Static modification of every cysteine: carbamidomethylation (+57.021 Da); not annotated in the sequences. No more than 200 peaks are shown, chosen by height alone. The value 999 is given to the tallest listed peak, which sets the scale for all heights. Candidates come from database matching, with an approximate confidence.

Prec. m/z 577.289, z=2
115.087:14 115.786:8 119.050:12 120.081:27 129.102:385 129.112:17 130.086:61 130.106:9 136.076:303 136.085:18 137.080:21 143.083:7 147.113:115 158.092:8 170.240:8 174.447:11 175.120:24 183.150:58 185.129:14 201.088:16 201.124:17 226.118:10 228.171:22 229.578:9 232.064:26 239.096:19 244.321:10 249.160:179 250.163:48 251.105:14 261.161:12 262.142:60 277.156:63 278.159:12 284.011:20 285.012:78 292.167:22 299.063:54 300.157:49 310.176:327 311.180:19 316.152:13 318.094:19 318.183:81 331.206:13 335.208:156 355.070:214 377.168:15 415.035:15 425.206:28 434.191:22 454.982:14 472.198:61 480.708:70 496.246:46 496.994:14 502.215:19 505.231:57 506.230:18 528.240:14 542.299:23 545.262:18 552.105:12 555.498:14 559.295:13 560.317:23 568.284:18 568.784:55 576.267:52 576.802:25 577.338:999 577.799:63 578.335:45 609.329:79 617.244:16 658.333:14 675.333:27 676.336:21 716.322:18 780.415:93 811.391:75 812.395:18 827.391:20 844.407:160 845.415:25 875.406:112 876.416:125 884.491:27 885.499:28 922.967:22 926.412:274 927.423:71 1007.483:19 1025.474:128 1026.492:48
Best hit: KVDSDLADYK
Confidence: 99%
Modifications: none | Elemental formula: C50H80N12O19 | Share of listed intensity explained: 42% | Bond coverage: 8 of 9 | From protein: Phosphatidylinositol polyphosphate 5-phosphatase type IV (INPP5E, Q9NRR6) | Neutral mass: 1152.563 Da
Fragment matches: 129.102 y1-H2O+, 310.176 y2+, 136.076 immonium Y, 926.412 y8+, 844.407 b8+, 1025.474 y9+, 147.113 y1+, 609.329 y5+, 811.391 y7+, 927.423 y8+ M+1, 130.086 y1-NH3+, 568.784 prec-NH3++, 300.157 DLA internal, 496.246 y4+, 425.206 y3+, 845.415 b8+ M+1, 292.167 y2-H2O+, 228.171 b2+, 137.080 immonium Y M+1, 827.391 b8-NH3+, 311.180 y2+ M+1, 318.094 DSD internal, 1007.483 b9+, 568.284 prec-H2O++, 812.395 y7+ M+1, 545.262 b5+, 658.333 b6+, 528.240 b5-NH3+, 185.129 LA internal, 316.152 SDL internal, 130.106 y1-H2O+ M+1

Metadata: Organism: Homo sapiens. Peptides were fragmented with HCD.